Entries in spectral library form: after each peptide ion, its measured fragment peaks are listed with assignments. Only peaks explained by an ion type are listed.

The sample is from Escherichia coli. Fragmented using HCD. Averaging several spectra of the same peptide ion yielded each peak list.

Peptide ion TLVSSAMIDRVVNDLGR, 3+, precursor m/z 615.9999
158.093=3%(y1-17)  169.097=14%(internal VS-18)
175.120=11%(y1)  187.108=4%(internal VS)
187.145=100%(a2)  215.140=50%(b2)
232.141=2%(y2)  314.208=3%(b3)
345.225=30%(y3)  464.771=12%(y8^2)
574.298=3%(y5)  644.347=6%(y11^2)
673.367=3%(y6)  679.866=7%(y12^2)
723.386=25%(y13^2)  766.898=58%(y14^2)
772.428=3%(y7)  807.427=5%(y15-18^2)
807.926=5%(b15^2)  816.432=75%(y15^2)
Probability correct: 99%

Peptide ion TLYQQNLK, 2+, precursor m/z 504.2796
129.102=7%(y1-18)  130.086=3%(y1-17)
136.076=29%(Y immonium)  147.113=6%(y1)
187.144=100%(a2)  215.139=16%(b2)
228.135=2%(internal NL)  243.110=5%(internal QN)
257.125=2%(internal QQ)  260.198=4%(y2)
292.130=8%(internal YQ)  356.193=5%(internal QNL)
357.211=2%(y3-17)  374.241=8%(y3)
388.699=1%(y6-17^2)  420.187=3%(internal YQQ)
484.285=6%(y4-18)  485.273=9%(y4-17)
502.301=9%(y4)  534.233=5%(internal YQQN)
613.333=12%(y5-17)  630.356=6%(y5)
776.394=2%(y6-17)  793.419=37%(y6)
906.507=2%(y7)
Probability correct: 99%